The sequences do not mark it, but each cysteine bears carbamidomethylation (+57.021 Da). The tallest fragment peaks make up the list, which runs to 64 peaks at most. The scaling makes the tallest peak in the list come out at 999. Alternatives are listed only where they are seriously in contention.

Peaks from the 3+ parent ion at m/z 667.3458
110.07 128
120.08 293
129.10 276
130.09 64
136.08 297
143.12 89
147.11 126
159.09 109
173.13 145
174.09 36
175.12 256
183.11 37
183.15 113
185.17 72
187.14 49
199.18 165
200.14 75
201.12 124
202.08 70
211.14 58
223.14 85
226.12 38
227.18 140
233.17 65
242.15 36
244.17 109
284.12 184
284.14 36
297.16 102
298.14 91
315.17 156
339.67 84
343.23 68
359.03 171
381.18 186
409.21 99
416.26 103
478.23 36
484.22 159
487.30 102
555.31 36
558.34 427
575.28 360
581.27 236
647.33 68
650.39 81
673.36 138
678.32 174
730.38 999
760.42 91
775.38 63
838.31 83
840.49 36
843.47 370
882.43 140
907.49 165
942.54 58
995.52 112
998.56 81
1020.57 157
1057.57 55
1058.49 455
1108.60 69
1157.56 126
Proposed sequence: WPEAPPPPADVLGDAALQR
P(correct): 95%
Lower-ranked matches: PWEAPPPPADVLGDAALQR 5%
The order of two neighbouring residues is in doubt.
Matched intensity: 52%
Cleavages seen: 14 of 18
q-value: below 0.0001
Labelled peaks for the leading candidate:
730.38	y7
1058.49	b10
558.34	y5
843.47	y8
575.28	int PPPPAD
175.12	y1
581.27	b5
381.18	int PPAD
284.12	int PAD
678.32	b6
484.22	b4
673.36	y6
1157.56	b11
159.09	imm(W)
416.26	y3
487.30	y4
298.14	int PEA
775.38	b7
942.54	y9
1057.57	y10
284.14	b2
242.15	int LQ
478.23	int PPPAD

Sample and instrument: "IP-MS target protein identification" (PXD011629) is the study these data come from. Conditions of this sample: material: SDS-PAGE gel band of immunoprecipitate; treatment: immunoprecipitation with monoclonal antibody; extract: antibody pull-down, in-gel digest. The peptides result from digestion with trypsin. The experiment used HCD for fragmentation.